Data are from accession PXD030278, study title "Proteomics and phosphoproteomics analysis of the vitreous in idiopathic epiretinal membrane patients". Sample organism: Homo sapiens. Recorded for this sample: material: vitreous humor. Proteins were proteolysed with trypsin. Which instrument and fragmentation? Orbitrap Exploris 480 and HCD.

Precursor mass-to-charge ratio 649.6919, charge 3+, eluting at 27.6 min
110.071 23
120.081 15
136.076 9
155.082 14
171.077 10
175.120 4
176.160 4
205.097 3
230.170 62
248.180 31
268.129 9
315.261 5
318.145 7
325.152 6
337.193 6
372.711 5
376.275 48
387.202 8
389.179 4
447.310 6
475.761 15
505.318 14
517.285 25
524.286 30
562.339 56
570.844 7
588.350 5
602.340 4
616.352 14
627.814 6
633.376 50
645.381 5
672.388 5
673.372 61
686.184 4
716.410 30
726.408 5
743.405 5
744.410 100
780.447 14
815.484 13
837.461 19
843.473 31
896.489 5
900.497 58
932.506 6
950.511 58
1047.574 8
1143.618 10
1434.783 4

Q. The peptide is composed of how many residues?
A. It has 16 residues.

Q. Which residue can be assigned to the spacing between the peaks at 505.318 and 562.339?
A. For a gap of 57.021, the match is glycine (G), with residue mass 57.021.

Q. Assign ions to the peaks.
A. 120.081 F immonium; 155.082 internal GP; 171.077 internal P(+15.99)G; 205.097 internal GF; 230.170 cleaved tag; 268.129 internal GPP(+15.99); 318.145 internal P(+15.99)GF; 325.152 internal GPP(+15.99)G; 376.275 y(1); 389.179 internal P(+15.99)GFA; 475.761 y(7)²⁺; 505.318 y(2); 517.285 b(3); 524.286 y(8)²⁺; 562.339 y(3); 602.340 y(10)²⁺; 616.352 b(4); 633.376 y(4); 645.381 a(5); 673.372 b(5); 716.410 a(6); 744.410 b(6); 780.447 y(5); 815.484 a(7); 837.461 y(6); 843.473 b(7); 900.497 b(8); 932.506 y(7)-H2O; 950.511 y(7); 1047.574 y(8)

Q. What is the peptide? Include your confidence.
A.
  (+229.16)-TGEVGAVGPP(+15.99)GFAGEK(+229.16) (0.90)

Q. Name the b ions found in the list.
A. b3, b4, b5, b6, b7 and b8.